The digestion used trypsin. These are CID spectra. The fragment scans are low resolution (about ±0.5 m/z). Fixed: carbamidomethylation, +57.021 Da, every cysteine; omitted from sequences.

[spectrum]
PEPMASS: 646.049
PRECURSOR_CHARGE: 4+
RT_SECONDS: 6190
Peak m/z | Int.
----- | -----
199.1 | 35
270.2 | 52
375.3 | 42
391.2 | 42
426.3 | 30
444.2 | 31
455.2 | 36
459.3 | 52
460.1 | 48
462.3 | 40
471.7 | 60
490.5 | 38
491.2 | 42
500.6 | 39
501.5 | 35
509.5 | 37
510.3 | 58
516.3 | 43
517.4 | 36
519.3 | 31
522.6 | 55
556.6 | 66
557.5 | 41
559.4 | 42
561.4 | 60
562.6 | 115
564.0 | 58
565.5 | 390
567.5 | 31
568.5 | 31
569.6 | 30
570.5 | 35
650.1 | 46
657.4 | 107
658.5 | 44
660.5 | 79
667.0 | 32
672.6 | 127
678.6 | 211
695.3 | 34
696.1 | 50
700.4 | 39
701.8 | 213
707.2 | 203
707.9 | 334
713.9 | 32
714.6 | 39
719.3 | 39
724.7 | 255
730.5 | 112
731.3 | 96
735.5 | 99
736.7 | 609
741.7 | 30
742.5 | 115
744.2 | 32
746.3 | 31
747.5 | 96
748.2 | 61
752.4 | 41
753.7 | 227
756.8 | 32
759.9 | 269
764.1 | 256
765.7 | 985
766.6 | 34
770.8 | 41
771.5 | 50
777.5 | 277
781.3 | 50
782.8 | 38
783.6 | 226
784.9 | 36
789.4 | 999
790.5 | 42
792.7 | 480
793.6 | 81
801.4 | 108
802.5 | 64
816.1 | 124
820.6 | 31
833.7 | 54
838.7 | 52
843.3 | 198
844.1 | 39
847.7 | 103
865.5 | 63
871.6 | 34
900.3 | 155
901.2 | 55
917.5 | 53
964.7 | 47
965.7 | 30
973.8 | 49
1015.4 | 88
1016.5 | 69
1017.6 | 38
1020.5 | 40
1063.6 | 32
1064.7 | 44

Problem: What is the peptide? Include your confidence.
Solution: DTASSSSFNTGGGPSDHYLALHFGR
Posterior probability: 0.99
Alternatives: none

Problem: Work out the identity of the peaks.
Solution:
375.3 b4
462.3 b5
516.3 y4
562.6 y16³⁺
678.6 y19³⁺
700.4 y6
707.2 y12²⁺
735.5 y13²⁺
736.7 y21³⁺
764.1 y14²⁺
765.7 y22³⁺
789.4 y23³⁺
792.7 y15²⁺
843.3 y16²⁺
900.3 y17²⁺

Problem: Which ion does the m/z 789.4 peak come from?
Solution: Identity of m/z 789.4: y23³⁺ - the last 23 residues (ASSSSFNTGGGPSDHYLALHFGR), charge 3+.

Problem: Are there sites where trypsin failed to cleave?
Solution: Missed cleavages: none.

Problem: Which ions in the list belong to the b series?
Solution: b4 and b5.